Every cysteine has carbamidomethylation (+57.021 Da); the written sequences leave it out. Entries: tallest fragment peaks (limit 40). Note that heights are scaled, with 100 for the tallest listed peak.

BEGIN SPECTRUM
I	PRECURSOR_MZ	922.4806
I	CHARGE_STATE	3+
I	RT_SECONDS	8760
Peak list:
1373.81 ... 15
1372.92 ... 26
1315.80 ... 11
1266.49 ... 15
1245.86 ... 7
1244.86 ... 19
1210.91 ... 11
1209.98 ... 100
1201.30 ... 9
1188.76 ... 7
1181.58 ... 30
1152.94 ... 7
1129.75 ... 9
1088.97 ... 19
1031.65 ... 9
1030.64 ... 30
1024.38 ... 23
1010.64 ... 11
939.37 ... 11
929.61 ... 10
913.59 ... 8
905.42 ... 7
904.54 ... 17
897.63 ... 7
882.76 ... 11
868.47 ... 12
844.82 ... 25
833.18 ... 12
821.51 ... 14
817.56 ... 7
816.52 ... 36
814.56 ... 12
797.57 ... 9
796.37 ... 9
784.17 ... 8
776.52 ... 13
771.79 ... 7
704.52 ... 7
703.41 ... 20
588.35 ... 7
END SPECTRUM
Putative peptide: YAIGGQEGLLVLGTDHAAEAVTGFFTK (strong, 85%); something else (very weak, 15%)
Modified residues: none
Calculated monoisotopic mass: 2764.4072 Da
Mass error: +4.6 ppm
Matched intensity: 51%
Bond coverage: 9 of 26
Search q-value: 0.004
Protein match: NH(3)-dependent NAD(+) synthetase (nadE, P08164)
Specificity: one end was not made by the enzyme
Residues whose order the peaks leave open: E7-L10, L12-T14, D15-K27
Ion assignments: 776.52 [y15^2 or b8], 833.18 [y16^2], 844.82 [y25^3], 868.47 [y26^3], 882.76 [y17^2], 939.37 [y18^2 or b19-H2O^2], 1024.38 [y20^2 or b21-H2O^2], 1088.97 [y21^2], 1152.94 [y22^2], 1181.58 [y23^2], 1209.98 [y24^2], 1266.49 [y25^2], 1372.92 [b14], 1373.81 [b14 M+1]

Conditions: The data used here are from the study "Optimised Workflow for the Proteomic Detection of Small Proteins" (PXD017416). The sample analysed here came from Bacillus subtilis subsp. subtilis str. 168. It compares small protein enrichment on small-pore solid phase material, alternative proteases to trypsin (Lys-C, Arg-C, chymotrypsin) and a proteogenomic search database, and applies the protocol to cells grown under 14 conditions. The sample: strain: 168 trp+; material: cells; extract: trypsin digest; method: LTQ Orbitrap Elite, CID. Protease used: trypsin. Precursor fragmentation: CID. The fragment scans are low resolution (about ±0.5 m/z).